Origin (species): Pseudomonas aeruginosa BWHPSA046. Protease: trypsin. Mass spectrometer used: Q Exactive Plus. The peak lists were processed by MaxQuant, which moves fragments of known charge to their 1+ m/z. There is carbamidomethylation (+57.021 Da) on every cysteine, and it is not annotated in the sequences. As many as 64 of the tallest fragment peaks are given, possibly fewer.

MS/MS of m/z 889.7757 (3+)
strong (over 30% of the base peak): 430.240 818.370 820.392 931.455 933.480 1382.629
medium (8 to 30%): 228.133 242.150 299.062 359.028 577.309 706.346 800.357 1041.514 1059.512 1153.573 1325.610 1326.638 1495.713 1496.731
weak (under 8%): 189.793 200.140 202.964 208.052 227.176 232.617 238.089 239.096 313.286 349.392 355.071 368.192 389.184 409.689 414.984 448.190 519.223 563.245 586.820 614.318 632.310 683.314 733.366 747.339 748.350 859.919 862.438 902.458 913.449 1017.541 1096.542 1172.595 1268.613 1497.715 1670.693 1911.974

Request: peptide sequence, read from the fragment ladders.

The precursor sits at m/z 889.7757 with charge 3+, so the neutral mass is 2666.305 Da.

y ladder, read from the C-terminal end, beginning with water plus a proton (19.018):
y? 430.240: +411.222 = a gap that this step does not resolve
y? 577.309: +147.069 = F
y? 706.346: +129.037 = E
y? 820.392: +114.046 = N
y? 933.480: +113.088 = L/I
y? 1096.542: +163.062 = Y
y? 1153.573: +57.031 = G
y? 1325.610: +172.037 = possibly D + G
y? 1382.629: +57.019 = G
y? 1495.713: +113.084 = L/I
From the final y ion to the full peptide (MH+): 1171.60 = a gap that this step does not resolve

The b ladder begins at 1.007 (a proton) and is read from the N-terminus:
b? 448.190: +447.183 = a gap that this step does not resolve
b? 519.223: +71.033 = A
b? 632.310: +113.087 = L/I
b? 747.339: +115.029 = D
b? 818.370: +71.031 = A
b? 931.455: +113.085 = L/I
b? 1059.512: +128.057 = Q
b? 1172.595: +113.083 = L/I

The steps fix [447.183 Da]ALDALQLLG[172.037 Da]GYLNEF[411.222 Da], where a mass stands for residues that they leave open. L stands for leucine or isoleucine, which have the same mass.

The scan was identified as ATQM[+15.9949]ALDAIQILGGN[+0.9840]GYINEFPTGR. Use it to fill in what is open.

- ATQM[+15.9949]: calculated 447.179, observed 447.183
- GN[+0.9840]: calculated 172.048, observed 172.037
- PTGR: calculated 411.223, observed 411.222
Total: 2666.301 Da calculated, 2666.305 Da from the precursor.

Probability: 0.95
Explained peaks:
- internal-IN-CO, 200.140
- internal-IL, 227.176
- internal-IN, 228.133
- internal-IQ, 242.150
- y4, 430.240
- b4, 448.190
- b5, 519.223
- y5, 577.309
- b6, 632.310
- y13-NH3++, 683.314
- y6, 706.346
- b7, 747.339
- b8-H2O, 800.357
- b8, 818.370
- y7, 820.392
- y16-H2O++, 859.919
- b9-H2O, 913.449
- b9, 931.455
- y8, 933.480
- b10-H2O, 1041.514
- b10, 1059.512
- y9, 1096.542
- y10, 1153.573
- b11, 1172.595
- y12, 1325.610
- y13, 1382.629
- y14, 1495.713
- b15-H2O, 1496.731
- b15-NH3, 1497.715